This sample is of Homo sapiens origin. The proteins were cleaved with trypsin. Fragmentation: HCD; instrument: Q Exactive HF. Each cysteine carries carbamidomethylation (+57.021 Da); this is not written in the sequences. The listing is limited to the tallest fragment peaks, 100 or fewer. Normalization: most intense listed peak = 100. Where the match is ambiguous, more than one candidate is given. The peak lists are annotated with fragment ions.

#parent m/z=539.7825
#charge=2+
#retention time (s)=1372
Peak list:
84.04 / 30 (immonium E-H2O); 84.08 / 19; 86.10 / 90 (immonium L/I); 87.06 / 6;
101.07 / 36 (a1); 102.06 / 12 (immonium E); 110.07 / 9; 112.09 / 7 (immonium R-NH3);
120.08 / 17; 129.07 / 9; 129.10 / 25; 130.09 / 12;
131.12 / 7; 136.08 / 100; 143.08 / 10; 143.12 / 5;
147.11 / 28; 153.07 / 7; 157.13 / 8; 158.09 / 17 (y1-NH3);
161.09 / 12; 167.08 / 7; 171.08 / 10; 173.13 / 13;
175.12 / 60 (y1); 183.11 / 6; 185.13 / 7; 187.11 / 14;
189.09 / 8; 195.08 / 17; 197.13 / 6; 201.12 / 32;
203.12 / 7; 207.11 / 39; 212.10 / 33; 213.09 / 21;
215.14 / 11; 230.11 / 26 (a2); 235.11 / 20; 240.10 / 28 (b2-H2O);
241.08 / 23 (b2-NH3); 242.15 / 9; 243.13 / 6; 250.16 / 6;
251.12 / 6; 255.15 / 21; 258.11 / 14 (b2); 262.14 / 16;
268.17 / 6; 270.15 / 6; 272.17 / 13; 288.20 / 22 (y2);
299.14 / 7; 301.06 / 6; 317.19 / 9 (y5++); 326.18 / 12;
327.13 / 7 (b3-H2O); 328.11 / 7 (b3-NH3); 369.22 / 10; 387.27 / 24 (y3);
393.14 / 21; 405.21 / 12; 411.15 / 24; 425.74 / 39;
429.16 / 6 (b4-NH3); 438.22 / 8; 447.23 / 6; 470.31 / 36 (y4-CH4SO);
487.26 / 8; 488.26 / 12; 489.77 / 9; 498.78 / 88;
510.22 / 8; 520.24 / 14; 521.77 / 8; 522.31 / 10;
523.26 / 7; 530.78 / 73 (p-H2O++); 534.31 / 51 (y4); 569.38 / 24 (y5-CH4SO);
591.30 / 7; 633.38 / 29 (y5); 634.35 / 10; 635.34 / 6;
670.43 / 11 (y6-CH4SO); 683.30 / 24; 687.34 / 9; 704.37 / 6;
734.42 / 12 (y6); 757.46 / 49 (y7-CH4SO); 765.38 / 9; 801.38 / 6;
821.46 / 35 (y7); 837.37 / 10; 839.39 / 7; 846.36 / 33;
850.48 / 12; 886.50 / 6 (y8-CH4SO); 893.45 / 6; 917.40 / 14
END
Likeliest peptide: QESTVM[Oxidation]VLR, probability 99%
Molecular formula: C44H79N13O16S | Theoretical neutral mass: 1077.5488 Da | Cleavages seen: 7 of 8 | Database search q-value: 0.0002 | From protein: Poly(U)-binding-splicing factor PUF60 (PUF60, Q9UHX1) | Position in protein: 459-467 | Organism: Homo sapiens | Neutral mass: 1077.550 Da
Probably co-isolated: YAYYDTER [z=2] - 235.11 (b2), 405.21 (y3), 520.24 (y4), 683.30 (y5), 846.36 (y6), 917.40 (y7)